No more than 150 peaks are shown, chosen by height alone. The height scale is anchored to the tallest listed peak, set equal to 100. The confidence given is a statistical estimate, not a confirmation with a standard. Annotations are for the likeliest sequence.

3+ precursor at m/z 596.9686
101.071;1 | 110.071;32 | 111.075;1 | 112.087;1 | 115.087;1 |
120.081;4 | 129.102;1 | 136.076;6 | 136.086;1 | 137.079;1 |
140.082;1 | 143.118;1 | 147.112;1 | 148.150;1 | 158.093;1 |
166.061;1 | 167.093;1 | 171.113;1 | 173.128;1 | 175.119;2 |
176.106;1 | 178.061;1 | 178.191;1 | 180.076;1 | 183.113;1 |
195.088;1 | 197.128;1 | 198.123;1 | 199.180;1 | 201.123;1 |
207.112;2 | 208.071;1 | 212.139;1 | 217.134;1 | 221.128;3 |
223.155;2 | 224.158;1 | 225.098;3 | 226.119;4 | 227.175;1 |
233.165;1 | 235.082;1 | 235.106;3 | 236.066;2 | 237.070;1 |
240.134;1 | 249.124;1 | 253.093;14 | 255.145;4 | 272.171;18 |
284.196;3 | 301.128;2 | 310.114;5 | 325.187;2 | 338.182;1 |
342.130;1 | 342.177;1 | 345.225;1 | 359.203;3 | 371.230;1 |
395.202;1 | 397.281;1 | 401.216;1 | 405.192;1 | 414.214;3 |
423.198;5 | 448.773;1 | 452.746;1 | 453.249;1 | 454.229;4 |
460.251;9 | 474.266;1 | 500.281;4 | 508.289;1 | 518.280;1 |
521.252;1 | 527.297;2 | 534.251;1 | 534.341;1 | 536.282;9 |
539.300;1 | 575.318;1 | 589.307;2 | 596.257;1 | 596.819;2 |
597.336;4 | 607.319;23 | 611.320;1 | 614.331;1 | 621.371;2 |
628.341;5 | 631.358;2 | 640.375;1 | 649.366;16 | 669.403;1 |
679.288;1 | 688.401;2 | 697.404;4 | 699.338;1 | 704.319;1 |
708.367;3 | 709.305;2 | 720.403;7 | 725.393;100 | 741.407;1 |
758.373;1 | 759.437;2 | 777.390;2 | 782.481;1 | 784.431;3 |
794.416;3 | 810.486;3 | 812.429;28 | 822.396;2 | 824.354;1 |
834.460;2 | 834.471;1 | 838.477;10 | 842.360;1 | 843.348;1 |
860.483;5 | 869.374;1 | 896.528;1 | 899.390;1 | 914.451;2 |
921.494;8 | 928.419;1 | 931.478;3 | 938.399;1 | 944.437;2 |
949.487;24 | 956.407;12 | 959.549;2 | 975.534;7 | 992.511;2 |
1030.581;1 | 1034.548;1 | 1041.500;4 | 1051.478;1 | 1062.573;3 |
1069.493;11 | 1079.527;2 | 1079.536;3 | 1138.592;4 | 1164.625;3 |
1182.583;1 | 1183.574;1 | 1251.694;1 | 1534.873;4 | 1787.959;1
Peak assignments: y(1) +R (175.119) | y(2) +P (272.171) | y(3) +S (359.203) | y(4) +T (460.251) | y(5) +F (607.319) | y(6) +I (720.403) | y(9)++ +GGL (474.266) | b(2) +LS (201.123) | b(3) +H (338.182) | b(7) (842.360) | b(8) +G (899.390) | b(9) +G (956.407) | b(10) +L (1069.493) | b(11) +I (1182.583) | y(1)-NH3 (158.093) | y(2)-NH3 (255.145) | y(3)-NH3 (342.177) | y(5)-H2O (589.307) | b(2)-H2O (183.113) | b(7)-H2O (824.354) | b(9)-H2O (938.399) | b(10)-H2O (1051.478) | a(2) (173.128) | a(9) (928.419) | a(10) (1041.500) | internal-GLI (284.196) | internal-PED (342.130) | imm H (110.071) | imm R-NH3 (112.087) | imm F (120.081) | imm Y (136.076) | imm H iso1 (111.075) | imm Y iso1 (137.079)
First choice: LSHPEDYGGLIFTSPR (confidence 0.99)
Modified residues: none; Precursor error: -0.2 ppm; Bonds covered: 11 of 15

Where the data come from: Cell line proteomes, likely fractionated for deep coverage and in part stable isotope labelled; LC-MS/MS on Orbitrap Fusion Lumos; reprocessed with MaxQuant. Protein cleavage by trypsin. Analysis was carried out on Orbitrap Fusion Lumos.